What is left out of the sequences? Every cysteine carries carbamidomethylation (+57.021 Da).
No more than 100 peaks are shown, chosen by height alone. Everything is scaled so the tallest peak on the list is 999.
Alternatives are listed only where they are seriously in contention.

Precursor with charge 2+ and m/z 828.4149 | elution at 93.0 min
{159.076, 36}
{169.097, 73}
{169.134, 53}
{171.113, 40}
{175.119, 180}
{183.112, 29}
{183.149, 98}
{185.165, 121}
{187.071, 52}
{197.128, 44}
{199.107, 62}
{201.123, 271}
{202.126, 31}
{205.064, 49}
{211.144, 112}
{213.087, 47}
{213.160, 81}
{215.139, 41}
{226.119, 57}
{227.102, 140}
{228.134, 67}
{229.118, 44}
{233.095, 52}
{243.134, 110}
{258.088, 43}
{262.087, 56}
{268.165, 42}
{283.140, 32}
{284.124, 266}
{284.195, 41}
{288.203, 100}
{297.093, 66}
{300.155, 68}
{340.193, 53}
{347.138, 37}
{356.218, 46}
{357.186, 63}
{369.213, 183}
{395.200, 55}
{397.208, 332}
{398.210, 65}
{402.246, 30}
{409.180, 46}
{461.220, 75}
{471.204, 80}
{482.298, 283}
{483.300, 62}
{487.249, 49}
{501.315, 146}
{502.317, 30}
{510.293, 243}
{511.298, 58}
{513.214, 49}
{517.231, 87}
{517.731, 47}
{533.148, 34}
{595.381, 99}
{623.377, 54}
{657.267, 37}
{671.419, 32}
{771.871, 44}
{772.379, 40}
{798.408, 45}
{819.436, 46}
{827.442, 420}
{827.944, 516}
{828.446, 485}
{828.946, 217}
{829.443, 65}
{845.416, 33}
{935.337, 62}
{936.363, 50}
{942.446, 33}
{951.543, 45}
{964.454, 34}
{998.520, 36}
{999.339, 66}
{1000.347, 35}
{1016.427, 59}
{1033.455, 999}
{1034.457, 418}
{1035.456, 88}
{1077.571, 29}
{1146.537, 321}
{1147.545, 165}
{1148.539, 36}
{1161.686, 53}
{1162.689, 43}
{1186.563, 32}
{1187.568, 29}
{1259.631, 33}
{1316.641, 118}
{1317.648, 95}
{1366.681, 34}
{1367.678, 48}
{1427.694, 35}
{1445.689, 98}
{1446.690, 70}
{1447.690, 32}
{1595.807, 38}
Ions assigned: 175.119 (y1 +R) | 402.246 (y3 +IN) | 501.315 (y4 +V) | 1033.455 (y8) | 517.231 (y8^2) | 1146.537 (y9 +L) | 1259.631 (y10 +I) | 1316.641 (y11 +G) | 1445.689 (y12 +E) | 771.871 (y13^2 +P) | 211.144 (b2 +LP) | 397.208 (b4 +EG) | 510.293 (b5 +I) | 623.377 (b6 +L) | 1367.678 (b12) | 483.300 (y4-H2O) | 1016.427 (y8-NH3) | 183.149 (a2) | 369.213 (a4) | 482.298 (a5) | 595.381 (a6) | 159.076 (int. EG-CO) | 171.113 (int. GI) | 185.165 (int. VI-CO) | 187.071 (int. EG) | 199.107 (int. PE-CO) | 213.160 (int. VI) | 227.102 (int. PE) | 228.134 (int. IN) | 258.088 (int. PC) | 284.124 (int. PEG) | 284.195 (int. GIL) | 300.155 (int. EGI) | 533.148 (int. PCCD) | 398.210 (b4 13C) | 502.317 (y4 13C) | 511.298 (b5 13C) | 517.731 (y8^2 13C) | 772.379 (y13^2 13C) | 1034.457 (y8 13C) | 1035.456 (y8 13C2) | 1147.545 (y9 13C) | 1148.539 (y9 13C2) | 1317.648 (y11 13C) | 1446.690 (y12 13C) | 1447.690 (y12 13C2)
Assignment: LPEGILPCCDVINR, near certain
Modified residues: only the fixed ones
Molecular formula: C70H118N20O22S2
Theoretical neutral mass: 1654.8171 Da
Precursor error: -1.1 ppm
Explained intensity: 58%
Cleavages seen: 10 of 13
Protein match: Quinoprotein ethanol dehydrogenase (SPO1508, Q5LTA6)
Protein positions: 136-149
Precursor neutral mass: 1654.815 Da
Residues the ladder does not order: P7-D10

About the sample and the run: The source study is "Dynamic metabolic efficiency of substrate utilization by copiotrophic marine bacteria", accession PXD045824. Organisms in this study: Alteromonas macleodii and Ruegeria pomeroyi DSS-3. Experimental condition: strain: DSS-3; material: cells; medium: glucose + acetate. The digestion used trypsin. The instrument was Orbitrap Fusion.